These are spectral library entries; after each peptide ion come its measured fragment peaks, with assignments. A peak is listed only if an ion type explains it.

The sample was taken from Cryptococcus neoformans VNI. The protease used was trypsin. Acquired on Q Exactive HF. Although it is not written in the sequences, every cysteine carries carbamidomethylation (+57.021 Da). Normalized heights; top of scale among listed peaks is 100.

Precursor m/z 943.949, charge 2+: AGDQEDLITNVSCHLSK
m/z:234.14 I:100 assignment:y(2)
m/z:244.09 I:68 assignment:b(3)
m/z:347.23 I:40 assignment:y(3)
m/z:355.13 I:22 assignment:b(4)-NH3
m/z:372.15 I:33 assignment:b(4)
m/z:484.29 I:37 assignment:y(4)
m/z:501.19 I:56 assignment:b(5)
m/z:598.21 I:31 assignment:b(6)-H2O
m/z:616.22 I:71 assignment:b(6)
m/z:644.32 I:26 assignment:y(5)
m/z:711.30 I:23 assignment:b(7)-H2O
m/z:729.30 I:80 assignment:b(7)
m/z:731.35 I:72 assignment:y(6)
Confidence in the match: firm

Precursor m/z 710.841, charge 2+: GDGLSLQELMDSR
m/z:86.10 I:100 assignment:L/I immonium
m/z:101.07 I:4 assignment:Q immonium
m/z:102.06 I:3 assignment:E immonium
m/z:143.12 I:15 assignment:int. GL-CO
m/z:171.11 I:10 assignment:int. GL
m/z:173.06 I:5 assignment:b(2)
m/z:173.13 I:3 assignment:int. LS-CO
m/z:175.12 I:7 assignment:y(1)
m/z:201.12 I:11 assignment:int. LS
m/z:215.14 I:5 assignment:int. EL-CO
m/z:230.08 I:36 assignment:b(3)
m/z:240.13 I:3 assignment:int. GLS-H2O
m/z:242.15 I:3 assignment:int. LQ
m/z:243.13 I:3 assignment:int. EL
m/z:258.11 I:3 assignment:int. QE
m/z:258.14 I:7 assignment:int. GLS
m/z:262.15 I:49 assignment:y(2)
m/z:286.14 I:3 assignment:int. DGL
m/z:311.17 I:3 assignment:int. SLQ-H2O
m/z:315.17 I:60 assignment:a(4)
m/z:329.18 I:5 assignment:int. SLQ
m/z:343.16 I:20 assignment:b(4)
m/z:373.17 I:3 assignment:int. DGLS
m/z:377.18 I:25 assignment:y(3)
m/z:402.20 I:8 assignment:a(5)
m/z:412.18 I:26 assignment:b(5)-H2O
m/z:430.19 I:15 assignment:b(5)
m/z:442.26 I:3 assignment:int. LSLQ
m/z:508.22 I:22 assignment:y(4)
m/z:515.28 I:8 assignment:a(6)
m/z:525.26 I:12 assignment:b(6)-H2O
m/z:543.27 I:6 assignment:b(6)
m/z:621.30 I:20 assignment:y(5)
m/z:671.34 I:4 assignment:b(7)
m/z:750.34 I:23 assignment:y(6)
m/z:878.40 I:9 assignment:y(7)
m/z:991.48 I:4 assignment:y(8)
m/z:1078.52 I:4 assignment:y(9)
Confidence in the match: firm